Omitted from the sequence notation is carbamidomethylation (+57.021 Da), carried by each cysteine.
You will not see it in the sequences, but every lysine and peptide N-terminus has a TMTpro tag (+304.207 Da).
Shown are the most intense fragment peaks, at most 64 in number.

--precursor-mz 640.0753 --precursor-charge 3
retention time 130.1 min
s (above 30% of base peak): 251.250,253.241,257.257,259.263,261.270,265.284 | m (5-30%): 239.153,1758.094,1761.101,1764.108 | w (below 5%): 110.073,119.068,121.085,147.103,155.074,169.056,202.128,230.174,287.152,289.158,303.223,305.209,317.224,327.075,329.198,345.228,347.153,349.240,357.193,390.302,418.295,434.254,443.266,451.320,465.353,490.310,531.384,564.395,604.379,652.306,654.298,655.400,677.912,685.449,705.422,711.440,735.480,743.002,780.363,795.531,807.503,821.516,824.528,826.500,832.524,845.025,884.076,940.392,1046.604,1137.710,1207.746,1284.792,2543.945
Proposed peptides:
#1 EKLLDFIK: 0.90
Modifications: only the fixed ones
Formula: C72[13C]21H155N13[15N]6O22
Mass error: -4.2 ppm
Share of listed intensity explained: 3%
Bond coverage: 5 of 7
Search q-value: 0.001
Marked peaks: 451.320 = y(1) | 564.395 = y(2) | 826.500 = y(4) | 743.002 = y(7)++ | 434.254 = b(1) | 1207.746 = b(5) | 604.379 = b(5)++ | 677.912 = b(6)++

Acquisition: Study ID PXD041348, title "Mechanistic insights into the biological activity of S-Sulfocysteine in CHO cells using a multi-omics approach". Sample from Cricetulus griseus. Conditions of this sample: run type: fraction series; strain: CHO-K1 GS; material: cells; extract: tryptic peptides, high pH reversed-phase fraction; fraction: fraction 4. For digestion, trypsin was used. Instrument | timsTOF Pro.